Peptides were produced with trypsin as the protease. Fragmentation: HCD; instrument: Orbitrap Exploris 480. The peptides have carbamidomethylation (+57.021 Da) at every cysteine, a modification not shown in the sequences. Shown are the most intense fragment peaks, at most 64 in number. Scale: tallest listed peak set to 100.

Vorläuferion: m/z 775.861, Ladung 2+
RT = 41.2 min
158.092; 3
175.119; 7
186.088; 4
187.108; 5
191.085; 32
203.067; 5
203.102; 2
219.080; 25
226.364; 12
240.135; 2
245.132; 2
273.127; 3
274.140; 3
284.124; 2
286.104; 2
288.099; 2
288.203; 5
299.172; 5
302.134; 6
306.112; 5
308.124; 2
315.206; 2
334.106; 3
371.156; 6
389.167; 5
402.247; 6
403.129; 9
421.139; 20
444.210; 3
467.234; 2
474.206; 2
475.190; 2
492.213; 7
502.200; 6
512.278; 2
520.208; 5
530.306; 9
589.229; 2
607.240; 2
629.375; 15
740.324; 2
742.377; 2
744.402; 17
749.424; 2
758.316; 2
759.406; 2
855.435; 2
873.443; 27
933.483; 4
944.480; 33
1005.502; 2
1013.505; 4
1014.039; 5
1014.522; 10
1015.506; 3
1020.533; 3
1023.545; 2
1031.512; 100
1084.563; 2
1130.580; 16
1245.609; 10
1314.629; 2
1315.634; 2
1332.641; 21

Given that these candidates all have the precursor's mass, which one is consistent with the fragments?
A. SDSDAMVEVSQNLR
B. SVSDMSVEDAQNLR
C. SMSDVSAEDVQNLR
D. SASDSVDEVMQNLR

Candidate C, SMSDVSAEDVQNLR.

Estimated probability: 0.99
Fragment annotation: y_1-NH3 158.092 | y_1 175.119 | int. VS 187.108 | a_2 191.085 | int. SD 203.067 | b_2 219.080 | int. SDV-H2O 284.124 | b_3-H2O 288.099 | y_2 288.203 | int. SDV 302.134 | b_3 306.112 | int. MSD 334.106 | int. SDVS 389.167 | y_3 402.247 | b_4-H2O 403.129 | b_4 421.139 | a_5 492.213 | b_5-H2O 502.200 | b_5 520.208 | y_4 530.306 | b_6-H2O 589.229 | b_6 607.240 | y_5 629.375 | y_6 744.402 | y_7-H2O 855.435 | y_7 873.443 | y_8 944.480 | y_9-H2O 1013.505 | y_9 1031.512 | y_10 1130.580 | y_11 1245.609 | y_12-H2O 1314.629 | y_12-H2O isotope 1315.634 | y_12 1332.641